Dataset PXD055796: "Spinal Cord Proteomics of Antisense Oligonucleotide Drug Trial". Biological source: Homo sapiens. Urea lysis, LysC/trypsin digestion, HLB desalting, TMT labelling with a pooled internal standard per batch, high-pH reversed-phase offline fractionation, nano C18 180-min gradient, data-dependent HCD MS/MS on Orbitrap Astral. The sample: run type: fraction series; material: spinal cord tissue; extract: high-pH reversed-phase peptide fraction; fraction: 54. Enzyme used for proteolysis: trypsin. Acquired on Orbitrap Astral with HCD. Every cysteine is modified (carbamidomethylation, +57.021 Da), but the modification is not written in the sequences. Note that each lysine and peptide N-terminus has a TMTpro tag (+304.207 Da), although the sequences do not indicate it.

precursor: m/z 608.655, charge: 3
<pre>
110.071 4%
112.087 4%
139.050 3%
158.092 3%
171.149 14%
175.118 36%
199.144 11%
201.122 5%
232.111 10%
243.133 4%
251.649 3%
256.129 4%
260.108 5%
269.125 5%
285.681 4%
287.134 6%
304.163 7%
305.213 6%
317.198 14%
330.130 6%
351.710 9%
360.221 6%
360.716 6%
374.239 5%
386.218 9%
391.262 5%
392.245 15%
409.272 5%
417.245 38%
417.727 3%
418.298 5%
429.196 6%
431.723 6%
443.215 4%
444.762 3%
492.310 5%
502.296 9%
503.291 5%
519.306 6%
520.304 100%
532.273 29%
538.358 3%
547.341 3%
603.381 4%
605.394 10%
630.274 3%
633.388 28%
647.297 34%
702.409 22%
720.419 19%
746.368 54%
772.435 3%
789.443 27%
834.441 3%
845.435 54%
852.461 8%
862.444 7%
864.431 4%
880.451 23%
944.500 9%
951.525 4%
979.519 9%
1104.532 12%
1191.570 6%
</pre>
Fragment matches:
175.118  y1
304.163  y2
417.245  y3
532.273  y4
647.297  y5
746.368  y6
845.435  y7
944.500  y8
1104.532  y9
1191.570  y10
392.245  b1
520.304  b2
633.388  b3
720.419  b4
880.451  b5
979.519  b6
158.092  y1-NH3
287.134  y2-NH3
630.274  y5-NH3
502.296  b2-H2O
702.409  b4-H2O
862.444  b5-H2O
492.310  a2
605.394  a3
852.461  a5
951.525  a6
171.149  internal VV-CO
199.144  internal VV
201.122  internal LS
232.111  internal CV-CO
243.133  internal IE
260.108  internal CV
330.130  internal VDD
429.196  internal VVDD
443.215  internal VDDI
112.087  imm R-NH3
305.213  cleaved tag
Match: SQLSCVVVDDIER
Conf.: 99%
PTMs: only the fixed ones
Formula: C70[13C]7H131N19[15N]2O27S
Calculated mass: 1822.9420 Da
Matched intensity: 80%
Bond coverage: 12 of 12
Source protein: Vesicle-fusing ATPase (NSF, P46459)
Precursor neutral mass: 1822.943 Da